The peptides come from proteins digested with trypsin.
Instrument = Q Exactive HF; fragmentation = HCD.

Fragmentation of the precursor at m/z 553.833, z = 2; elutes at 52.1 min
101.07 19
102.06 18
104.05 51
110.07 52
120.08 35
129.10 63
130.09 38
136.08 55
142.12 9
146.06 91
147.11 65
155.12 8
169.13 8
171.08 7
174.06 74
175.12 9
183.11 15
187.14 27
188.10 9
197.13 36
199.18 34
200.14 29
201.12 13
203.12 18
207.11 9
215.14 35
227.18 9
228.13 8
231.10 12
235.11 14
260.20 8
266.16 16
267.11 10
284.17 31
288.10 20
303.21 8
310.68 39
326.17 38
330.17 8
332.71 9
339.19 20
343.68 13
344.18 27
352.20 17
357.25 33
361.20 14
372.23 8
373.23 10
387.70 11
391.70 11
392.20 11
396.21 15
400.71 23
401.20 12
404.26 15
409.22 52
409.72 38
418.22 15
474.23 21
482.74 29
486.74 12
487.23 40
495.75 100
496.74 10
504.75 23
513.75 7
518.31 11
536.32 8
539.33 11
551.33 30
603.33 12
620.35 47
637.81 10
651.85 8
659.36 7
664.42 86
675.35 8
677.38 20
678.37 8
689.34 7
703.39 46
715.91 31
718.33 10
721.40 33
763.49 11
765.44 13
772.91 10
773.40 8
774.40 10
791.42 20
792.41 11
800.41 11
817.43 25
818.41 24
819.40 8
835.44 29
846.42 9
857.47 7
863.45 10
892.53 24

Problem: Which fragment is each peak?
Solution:
imm E	102.06
imm H	110.07
y1-H2O+	129.10
y1-NH3+	130.09
y1+	147.11
a2+	187.14
b2-H2O+	197.13
b2+	215.14
y2-H2O+	266.16
y2+	284.17
b3-H2O+	326.17
int TEV	330.17
y6++	332.71
b3+	344.18
int PALVH	518.31
y6+	664.42
y7+	763.49
y8+	892.53

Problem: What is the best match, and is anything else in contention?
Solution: LTEVPALVHK (99%)

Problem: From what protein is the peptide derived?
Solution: Pregnancy zone protein (Pzp, Q61838), residues 899 to 908.